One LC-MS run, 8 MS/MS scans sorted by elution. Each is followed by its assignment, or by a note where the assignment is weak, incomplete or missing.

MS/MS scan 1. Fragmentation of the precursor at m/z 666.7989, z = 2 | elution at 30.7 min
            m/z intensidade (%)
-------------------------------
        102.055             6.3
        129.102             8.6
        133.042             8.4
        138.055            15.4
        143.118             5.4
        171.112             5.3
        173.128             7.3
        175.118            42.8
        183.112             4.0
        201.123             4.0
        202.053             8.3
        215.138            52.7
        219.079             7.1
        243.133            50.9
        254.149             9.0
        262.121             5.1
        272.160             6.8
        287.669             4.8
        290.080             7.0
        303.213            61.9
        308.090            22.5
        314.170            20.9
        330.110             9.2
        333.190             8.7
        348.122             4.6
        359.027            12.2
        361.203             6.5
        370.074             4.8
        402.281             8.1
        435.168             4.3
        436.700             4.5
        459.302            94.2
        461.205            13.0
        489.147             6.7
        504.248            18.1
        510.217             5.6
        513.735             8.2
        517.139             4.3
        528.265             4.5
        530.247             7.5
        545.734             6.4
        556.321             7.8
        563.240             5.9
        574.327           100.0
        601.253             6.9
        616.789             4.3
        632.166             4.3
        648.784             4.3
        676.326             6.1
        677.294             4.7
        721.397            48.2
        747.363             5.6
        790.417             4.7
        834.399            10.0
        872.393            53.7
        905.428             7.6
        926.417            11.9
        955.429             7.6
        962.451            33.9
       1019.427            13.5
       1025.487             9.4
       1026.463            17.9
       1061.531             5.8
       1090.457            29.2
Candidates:
* LEAM(+15.99)C(+47.98)FDGVKR, probability 0.90
Modified residues: oxidation on M4 and trioxidation on C5
Chemical formula: C54H89N15O20S2
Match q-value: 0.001
Observed mass: 1331.583 Da
Ion assignments: y1+ at 175.118; y2+ at 303.213; y3+ at 402.281; y4+ at 459.302; y5+ at 574.327; y5++ at 287.669; y6+ at 721.397; y6++ at 361.203; y7+ at 872.393; y7++ at 436.700; y8+ at 1019.427; y8++ at 510.217; y9+ at 1090.457; y9++ at 545.734; b2+ at 243.133; b3+ at 314.170; b4+ at 461.205; y5-H2O+ at 556.321; y8-CH4SO+ at 955.429; y9-CH4SO+ at 1026.463; y9-CH4SO++ at 513.735; y10-H2O++ at 601.253; a2+ at 215.138; internal-AM(+15.99) at 219.079; internal-EAM(+15.99)-H2O at 330.110; internal-EAM(+15.99) at 348.122; internal-AM(+15.99)C(+47.98) at 370.074; internal-AM(+15.99)C(+47.98)F at 517.139; immonium E at 102.055

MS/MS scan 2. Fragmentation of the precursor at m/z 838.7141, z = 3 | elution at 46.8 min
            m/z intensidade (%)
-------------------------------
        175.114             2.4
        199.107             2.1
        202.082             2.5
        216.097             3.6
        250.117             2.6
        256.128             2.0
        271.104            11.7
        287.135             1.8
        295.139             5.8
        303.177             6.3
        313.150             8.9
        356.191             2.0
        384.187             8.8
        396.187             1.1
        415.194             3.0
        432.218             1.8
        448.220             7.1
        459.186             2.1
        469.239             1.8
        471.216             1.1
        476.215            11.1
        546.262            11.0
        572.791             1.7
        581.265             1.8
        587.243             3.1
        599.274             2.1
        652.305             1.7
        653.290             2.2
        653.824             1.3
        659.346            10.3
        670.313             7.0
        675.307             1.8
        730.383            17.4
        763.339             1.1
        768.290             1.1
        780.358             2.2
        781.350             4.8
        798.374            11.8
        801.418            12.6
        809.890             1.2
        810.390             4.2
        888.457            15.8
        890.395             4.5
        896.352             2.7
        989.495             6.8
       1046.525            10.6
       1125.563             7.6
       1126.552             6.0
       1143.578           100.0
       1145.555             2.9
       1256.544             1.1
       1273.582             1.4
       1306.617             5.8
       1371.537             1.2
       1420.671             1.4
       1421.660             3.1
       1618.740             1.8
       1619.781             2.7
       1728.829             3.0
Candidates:
* SNS(+79.97)ISQAQPTNYPGTSAAINEQR, probability 0.65
* SNSIS(+79.97)QAQPTNYPGTSAAINEQR, probability 0.25
Observed mass: 2513.120 Da
Ion assignments for the leading candidate: y2+ at 303.177; y3+ at 432.218; y4+ at 546.262; y5+ at 659.346; y6+ at 730.383; y7+ at 801.418; y8+ at 888.457; y9+ at 989.495; y10+ at 1046.525; y11+ at 1143.578; y12+ at 1306.617; y12++ at 653.824; y13+ at 1420.671; y15++ at 809.890; b2+ at 202.082; b7+ at 768.290; b8+ at 896.352; b12+ at 1371.537; y3-NH3+ at 415.194; y11-H2O+ at 1125.563; y11-NH3+ at 1126.552; y16-H2O+ at 1728.829; b3-H3PO4+ at 271.104; b4-H3PO4+ at 384.187; b5-H3PO4+ at 471.216; b6-H3PO4+ at 599.274; b7-H3PO4+ at 670.313; b8-H3PO4+ at 798.374; b12-H3PO4+ at 1273.582; internal-PT at 199.107; internal-SQ at 216.097; internal-PGT at 256.128; internal-SQA at 287.135; internal-PTN-H2O at 295.139; internal-PTN at 313.150; internal-PTNY at 476.215

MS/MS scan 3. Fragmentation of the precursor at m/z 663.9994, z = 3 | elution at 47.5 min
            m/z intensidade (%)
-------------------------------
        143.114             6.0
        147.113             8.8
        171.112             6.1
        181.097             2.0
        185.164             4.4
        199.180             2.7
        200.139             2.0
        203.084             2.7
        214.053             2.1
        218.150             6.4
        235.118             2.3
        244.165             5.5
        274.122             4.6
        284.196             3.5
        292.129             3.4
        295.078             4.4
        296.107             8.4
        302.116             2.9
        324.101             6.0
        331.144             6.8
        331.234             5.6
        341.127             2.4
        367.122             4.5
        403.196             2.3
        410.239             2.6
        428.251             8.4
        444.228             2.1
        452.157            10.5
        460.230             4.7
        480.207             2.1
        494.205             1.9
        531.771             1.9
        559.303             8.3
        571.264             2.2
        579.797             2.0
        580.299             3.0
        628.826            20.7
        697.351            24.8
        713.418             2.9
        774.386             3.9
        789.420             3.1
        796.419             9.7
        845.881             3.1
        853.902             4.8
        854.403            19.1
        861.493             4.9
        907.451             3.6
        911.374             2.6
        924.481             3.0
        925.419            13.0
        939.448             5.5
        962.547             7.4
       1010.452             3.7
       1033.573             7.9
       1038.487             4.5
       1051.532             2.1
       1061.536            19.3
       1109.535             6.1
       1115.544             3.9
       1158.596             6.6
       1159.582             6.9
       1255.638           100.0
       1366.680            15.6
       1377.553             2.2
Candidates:
* LGIC(+57.02)YQPPHQVPN(-17.03)GDLAK, probability 0.70
Observed mass: 1988.976 Da
Ion assignments: y1+ at 147.113; y2+ at 218.150; y3+ at 331.234; y7+ at 697.351; y8+ at 796.419; y9+ at 924.481; y10+ at 1061.536; y11+ at 1158.596; y11++ at 579.797; y12+ at 1255.638; y15++ at 853.902; b2+ at 171.112; b3+ at 284.196; b4+ at 444.228; y2-H2O+ at 200.139; y4-H2O+ at 428.251; y9-NH3+ at 907.451; y13-NH3+ at 1366.680; internal-PH at 235.118; internal-IC(+57.02) at 274.122; internal-YQ at 292.129; internal-C(+57.02)Y-CO at 296.107; internal-C(+57.02)Y at 324.101; internal-GIC(+57.02) at 331.144; internal-PN(-17.03)GD at 367.122; internal-C(+57.02)YQ at 452.157; internal-QPPH at 460.230; internal-PN(-17.03)GDL at 480.207; internal-GIC(+57.02)Y at 494.205

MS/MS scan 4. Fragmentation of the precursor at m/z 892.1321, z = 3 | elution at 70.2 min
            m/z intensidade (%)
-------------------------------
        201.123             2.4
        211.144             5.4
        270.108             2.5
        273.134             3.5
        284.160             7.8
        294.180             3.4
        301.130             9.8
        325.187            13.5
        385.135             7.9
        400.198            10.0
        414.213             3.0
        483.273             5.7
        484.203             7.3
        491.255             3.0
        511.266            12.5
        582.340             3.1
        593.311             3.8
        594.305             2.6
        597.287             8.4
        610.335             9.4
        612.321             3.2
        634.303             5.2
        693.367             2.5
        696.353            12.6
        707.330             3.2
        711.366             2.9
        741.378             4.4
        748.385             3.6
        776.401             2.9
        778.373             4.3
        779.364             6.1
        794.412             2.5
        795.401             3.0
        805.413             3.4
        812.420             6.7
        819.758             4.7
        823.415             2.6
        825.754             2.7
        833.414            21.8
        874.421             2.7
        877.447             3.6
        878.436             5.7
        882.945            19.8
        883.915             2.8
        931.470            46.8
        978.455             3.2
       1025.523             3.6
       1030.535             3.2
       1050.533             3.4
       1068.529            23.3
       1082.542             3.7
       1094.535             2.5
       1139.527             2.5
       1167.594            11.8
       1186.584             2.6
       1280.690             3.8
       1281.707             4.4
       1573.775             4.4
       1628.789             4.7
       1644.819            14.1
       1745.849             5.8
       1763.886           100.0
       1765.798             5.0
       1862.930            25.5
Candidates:
* VTTPINWVPGDDVIVHPSIKGEEAT, probability 0.90
Modified residues: none
Chemical formula: C120H188N30O39
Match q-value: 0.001
Observed mass: 2673.374 Da
Ion assignments: y6+ at 634.303; y9+ at 931.470; y10+ at 1068.529; y11+ at 1167.594; y12+ at 1280.690; y15++ at 805.413; y17+ at 1763.886; y18+ at 1862.930; b2+ at 201.123; b7+ at 812.420; y10-H2O+ at 1050.533; y17-H2O+ at 1745.849; b3-H2O+ at 284.160; b7-H2O+ at 794.412; b7-NH3+ at 795.401; internal-PI at 211.144; internal-PGD at 270.108; internal-NW-CO at 273.134; internal-NW at 301.130; internal-PIN at 325.187; internal-PGDD at 385.135; internal-NWV at 400.198; internal-INW at 414.213; internal-PGDDV at 484.203; internal-PINW at 511.266; internal-PGDDVI at 597.287; internal-PINWV at 610.335

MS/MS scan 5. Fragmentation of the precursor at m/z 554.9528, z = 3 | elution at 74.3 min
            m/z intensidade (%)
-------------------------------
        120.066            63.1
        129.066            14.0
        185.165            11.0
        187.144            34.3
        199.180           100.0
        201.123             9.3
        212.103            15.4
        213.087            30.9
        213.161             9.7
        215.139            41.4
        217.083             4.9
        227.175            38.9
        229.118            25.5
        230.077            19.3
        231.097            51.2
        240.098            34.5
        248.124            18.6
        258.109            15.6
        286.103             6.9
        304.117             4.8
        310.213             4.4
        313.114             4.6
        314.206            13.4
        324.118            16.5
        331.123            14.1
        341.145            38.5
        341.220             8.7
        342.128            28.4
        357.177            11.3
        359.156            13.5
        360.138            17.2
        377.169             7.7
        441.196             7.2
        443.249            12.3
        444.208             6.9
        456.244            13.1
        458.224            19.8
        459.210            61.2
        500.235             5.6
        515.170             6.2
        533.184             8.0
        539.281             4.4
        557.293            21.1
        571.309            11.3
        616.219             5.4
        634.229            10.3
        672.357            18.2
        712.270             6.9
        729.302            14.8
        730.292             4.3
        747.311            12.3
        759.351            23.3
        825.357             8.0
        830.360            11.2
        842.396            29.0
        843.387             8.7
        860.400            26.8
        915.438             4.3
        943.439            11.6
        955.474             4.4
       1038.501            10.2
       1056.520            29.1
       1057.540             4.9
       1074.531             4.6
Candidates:
* LINDTSDTLTLVEQT, probability 0.99
Modified residues: none
Chemical formula: C70H119N17O29
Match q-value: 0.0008
Observed mass: 1661.837 Da
Ion assignments: y1+ at 120.066; y2+ at 248.124; y3+ at 377.169; b2+ at 227.175; b3+ at 341.220; b4+ at 456.244; b5+ at 557.293; b7+ at 759.351; b8+ at 860.400; b10+ at 1074.531; y2-NH3+ at 231.097; y3-H2O+ at 359.156; y3-NH3+ at 360.138; y4-H2O+ at 458.224; y4-NH3+ at 459.210; y5-H2O+ at 571.309; y6-H2O+ at 672.357; b5-H2O+ at 539.281; b8-H2O+ at 842.396; b9-H2O+ at 955.474; b10-H2O+ at 1056.520; a2+ at 199.180; internal-LV-CO at 185.165; internal-TL-CO at 187.144; internal-VE-CO at 201.123; internal-LV at 213.161; internal-TL at 215.139; internal-DT at 217.083; internal-VE at 229.118; internal-ND at 230.077; internal-EQ-H2O at 240.098; internal-EQ at 258.109; internal-NDT-H2O at 313.114; internal-TLV at 314.206; internal-NDT at 331.123; internal-VEQ at 357.177; internal-TLVE at 443.249; internal-INDT at 444.208

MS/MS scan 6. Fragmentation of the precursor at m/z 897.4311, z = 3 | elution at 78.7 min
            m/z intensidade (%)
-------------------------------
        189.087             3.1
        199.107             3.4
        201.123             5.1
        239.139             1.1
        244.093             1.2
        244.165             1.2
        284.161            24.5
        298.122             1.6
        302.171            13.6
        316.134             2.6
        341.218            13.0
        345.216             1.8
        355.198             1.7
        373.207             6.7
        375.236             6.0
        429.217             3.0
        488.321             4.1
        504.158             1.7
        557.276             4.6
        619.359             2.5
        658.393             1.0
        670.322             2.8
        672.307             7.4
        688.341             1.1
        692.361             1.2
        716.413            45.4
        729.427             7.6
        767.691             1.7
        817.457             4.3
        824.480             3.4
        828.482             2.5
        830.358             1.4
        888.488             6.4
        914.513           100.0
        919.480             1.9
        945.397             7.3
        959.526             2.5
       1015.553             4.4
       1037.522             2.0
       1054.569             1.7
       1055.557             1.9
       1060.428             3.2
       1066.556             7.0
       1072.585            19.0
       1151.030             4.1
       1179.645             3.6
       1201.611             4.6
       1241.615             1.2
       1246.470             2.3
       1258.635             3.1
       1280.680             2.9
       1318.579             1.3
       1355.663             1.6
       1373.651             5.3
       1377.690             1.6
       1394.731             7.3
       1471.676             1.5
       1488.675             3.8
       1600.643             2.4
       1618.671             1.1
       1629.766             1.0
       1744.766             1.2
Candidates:
* TSLAPSMLQDSADN(+0.98)GEGTPTPMLSIR, probability 0.70
* TSLAPSMLQDSADNGEGTPTPMLSIR selected as M+1, probability 0.10
Observed mass: 2689.271 Da
Ion assignments for the leading candidate: y3+ at 375.236; y4+ at 488.321; y5+ at 619.359; y6+ at 716.413; y7+ at 817.457; y8+ at 914.513; y9+ at 1015.553; y10+ at 1072.585; y11+ at 1201.611; y12+ at 1258.635; y13+ at 1373.651; y14+ at 1488.675; b2+ at 189.087; b3+ at 302.171; b4+ at 373.207; b7+ at 688.341; b16+ at 1618.671; y10-H2O+ at 1054.569; y10-NH3+ at 1055.557; y12-NH3+ at 1241.615; y13-H2O+ at 1355.663; y14-NH3+ at 1471.676; y16-NH3+ at 1629.766; y17-NH3+ at 1744.766; y22-NH3++ at 1151.030; b3-H2O+ at 284.161; b4-H2O+ at 355.198; b7-H2O+ at 670.322; a4+ at 345.216; internal-TP at 199.107; internal-SL at 201.123; internal-QD at 244.093; internal-PSM-H2O at 298.122; internal-PSM at 316.134; internal-PSML at 429.217; internal-PSMLQ at 557.276

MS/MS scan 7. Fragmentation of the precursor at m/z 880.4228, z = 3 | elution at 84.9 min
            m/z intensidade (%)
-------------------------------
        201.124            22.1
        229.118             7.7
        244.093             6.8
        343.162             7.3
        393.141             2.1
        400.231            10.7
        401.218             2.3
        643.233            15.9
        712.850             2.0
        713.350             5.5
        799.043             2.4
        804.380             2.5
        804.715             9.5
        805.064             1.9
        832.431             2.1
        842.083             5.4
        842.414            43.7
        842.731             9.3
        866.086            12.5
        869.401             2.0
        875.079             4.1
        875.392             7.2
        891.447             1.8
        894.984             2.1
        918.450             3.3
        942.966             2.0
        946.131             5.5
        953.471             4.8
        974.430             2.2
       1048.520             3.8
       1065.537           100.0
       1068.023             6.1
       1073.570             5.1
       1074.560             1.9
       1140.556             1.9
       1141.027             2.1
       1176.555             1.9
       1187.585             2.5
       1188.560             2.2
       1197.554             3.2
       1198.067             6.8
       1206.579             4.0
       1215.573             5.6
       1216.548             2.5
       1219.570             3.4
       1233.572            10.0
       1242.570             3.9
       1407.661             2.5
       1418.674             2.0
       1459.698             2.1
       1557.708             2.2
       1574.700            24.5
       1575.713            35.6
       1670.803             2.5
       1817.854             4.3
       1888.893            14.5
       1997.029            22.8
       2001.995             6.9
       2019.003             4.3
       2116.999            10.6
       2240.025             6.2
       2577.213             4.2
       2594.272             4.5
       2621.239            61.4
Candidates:
* DINYDIAFIGAPFDTGTSYRPGAR with a sodium ion in place of a proton (+21.982 Da) (unlocalised), probability 0.40
Observed mass: 2638.247 Da
Ion assignments: y4+ at 400.231; y10+ at 1065.537; y13++ at 712.850; y19+ at 1997.029; y22+++ at 804.380; y23+++ at 842.083; b2+ at 229.118; b3+ at 343.162; b5+ at 643.233; b8+ at 974.430; b11+ at 1215.573; b13+ at 1459.698; b14+ at 1574.700; b20+ at 2240.025; b22++ at 1197.554; y10-NH3+ at 1048.520; y13-NH3+ at 1407.661; y20-NH3+ at 2116.999; b22-H2O++ at 1188.560; a2+ at 201.124; b14+ 13C at 1575.713

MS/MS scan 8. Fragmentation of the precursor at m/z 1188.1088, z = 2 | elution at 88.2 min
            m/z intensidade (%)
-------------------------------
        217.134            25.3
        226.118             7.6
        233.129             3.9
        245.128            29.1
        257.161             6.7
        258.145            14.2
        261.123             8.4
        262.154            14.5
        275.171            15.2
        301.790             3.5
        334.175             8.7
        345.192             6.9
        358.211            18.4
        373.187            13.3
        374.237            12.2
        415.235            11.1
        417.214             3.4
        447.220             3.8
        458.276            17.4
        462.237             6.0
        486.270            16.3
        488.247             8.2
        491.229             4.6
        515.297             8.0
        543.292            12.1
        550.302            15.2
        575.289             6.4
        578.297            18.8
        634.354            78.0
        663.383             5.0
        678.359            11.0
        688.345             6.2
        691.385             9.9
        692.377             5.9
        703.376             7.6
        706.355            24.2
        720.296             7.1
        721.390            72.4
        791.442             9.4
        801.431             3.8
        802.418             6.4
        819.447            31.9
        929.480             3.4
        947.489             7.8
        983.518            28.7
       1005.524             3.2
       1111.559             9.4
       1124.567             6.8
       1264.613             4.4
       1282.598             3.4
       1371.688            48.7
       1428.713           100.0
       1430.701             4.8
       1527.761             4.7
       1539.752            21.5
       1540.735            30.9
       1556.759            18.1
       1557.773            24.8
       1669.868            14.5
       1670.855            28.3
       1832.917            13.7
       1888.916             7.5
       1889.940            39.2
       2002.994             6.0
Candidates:
* GAPFLGYLQGPYQYVSPYVQK, probability 0.99
Modified residues: none
Chemical formula: C115H163N25O30
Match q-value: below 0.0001
Observed mass: 2374.203 Da
Ion assignments: y2+ at 275.171; y3+ at 374.237; y5+ at 634.354; y6+ at 721.390; y8+ at 983.518; y11+ at 1371.688; y12+ at 1428.713; y13+ at 1556.759; y14+ at 1669.868; y15+ at 1832.917; y16+ at 1889.940; b3+ at 226.118; b4+ at 373.187; b5+ at 486.270; b6+ at 543.292; b7+ at 706.355; b8+ at 819.447; b9+ at 947.489; y2-H2O+ at 257.161; y2-NH3+ at 258.145; y6-H2O+ at 703.376; y13-NH3+ at 1539.752; b7-H2O+ at 688.345; b8-H2O+ at 801.431; b9-H2O+ at 929.480; a4+ at 345.192; a5+ at 458.276; a6+ at 515.297; a7+ at 678.359; a8+ at 791.442; internal-PF-CO at 217.134; internal-PY-CO at 233.129; internal-PF at 245.128; internal-PY at 261.123; internal-LGY at 334.175; internal-PFL at 358.211; internal-PFLG at 415.235; internal-YVSP at 447.220; internal-GYLQ at 462.237; internal-PYVQ at 488.247; internal-PFLGY at 578.297; internal-PFLGYL at 691.385; y13+ 13C at 1557.773

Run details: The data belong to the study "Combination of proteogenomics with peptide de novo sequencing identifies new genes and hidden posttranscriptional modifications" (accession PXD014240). The sample analysed here came from Sordaria macrospora. Experimental condition: strain: R19027 (wild type); genotype: wild type; genome: PRJNA391581; material: mycelium; time: 7 days; medium: BMM liquid medium; method: trypsin digestion, pH 8. Peptides were produced with trypsin as the protease.